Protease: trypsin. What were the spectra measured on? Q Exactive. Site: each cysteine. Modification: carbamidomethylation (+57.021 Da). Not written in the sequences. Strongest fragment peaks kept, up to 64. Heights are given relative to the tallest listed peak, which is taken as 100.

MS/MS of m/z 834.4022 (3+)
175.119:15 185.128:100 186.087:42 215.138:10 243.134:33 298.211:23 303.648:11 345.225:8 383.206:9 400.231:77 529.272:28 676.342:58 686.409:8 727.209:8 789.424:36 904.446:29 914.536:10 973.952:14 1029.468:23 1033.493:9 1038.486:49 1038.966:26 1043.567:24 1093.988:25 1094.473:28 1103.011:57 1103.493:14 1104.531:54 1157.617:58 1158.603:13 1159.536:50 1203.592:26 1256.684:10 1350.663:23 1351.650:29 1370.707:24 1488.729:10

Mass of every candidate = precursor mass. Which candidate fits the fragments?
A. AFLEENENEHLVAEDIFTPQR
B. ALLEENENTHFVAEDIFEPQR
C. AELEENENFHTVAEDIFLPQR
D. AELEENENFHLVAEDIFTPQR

ALLEENENTHFVAEDIFEPQR, labeled B. Matches (b and y ions) = 2 for A, 12 for B, 2 for C and 2 for D.

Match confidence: 0.99
Fragment annotation:
- y1, 175.119
- y3, 400.231
- y4, 529.272
- y5, 676.342
- y6, 789.424
- y7, 904.446
- y8, 1033.493
- y9, 1104.531
- y10, 1203.592
- y11, 1350.663
- b2, 185.128
- b3, 298.211
- y3-17, 383.206
- y17-17(2+), 1029.468
- y18-17(2+), 1093.988
- internal-LE-28, 215.138
- internal-LE, 243.134
Likely also present: GQINVNEEVEIVGIR (2+), giving b2 186.087, y3 345.225, y9 1043.567, y10 1157.617, y11 1256.684